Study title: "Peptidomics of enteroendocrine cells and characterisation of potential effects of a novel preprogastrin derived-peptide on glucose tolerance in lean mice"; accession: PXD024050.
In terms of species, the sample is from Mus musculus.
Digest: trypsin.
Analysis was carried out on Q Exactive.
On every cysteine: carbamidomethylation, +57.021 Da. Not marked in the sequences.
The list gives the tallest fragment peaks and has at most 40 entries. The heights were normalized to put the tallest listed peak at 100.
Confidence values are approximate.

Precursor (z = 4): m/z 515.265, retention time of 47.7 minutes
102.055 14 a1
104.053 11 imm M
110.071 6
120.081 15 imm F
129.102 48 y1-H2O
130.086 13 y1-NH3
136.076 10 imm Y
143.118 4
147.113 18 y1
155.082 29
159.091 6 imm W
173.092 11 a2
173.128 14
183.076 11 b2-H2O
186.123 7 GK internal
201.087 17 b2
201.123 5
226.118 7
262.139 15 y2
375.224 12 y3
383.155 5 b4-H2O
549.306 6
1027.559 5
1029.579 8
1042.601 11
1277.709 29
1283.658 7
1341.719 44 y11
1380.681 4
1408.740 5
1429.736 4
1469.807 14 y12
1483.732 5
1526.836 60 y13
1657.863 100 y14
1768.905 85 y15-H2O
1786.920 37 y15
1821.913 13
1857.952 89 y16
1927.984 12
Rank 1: EAAEMGKGSFK[Dimethyl]YAWVLDK
Posterior probability: 0.60
Runners-up: EAAEMGK[Dimethyl]GSFKYAWVLDK, probability 0.15
Same sequence; the site is what is uncertain.
Precursor neutral mass: 2057.031 Da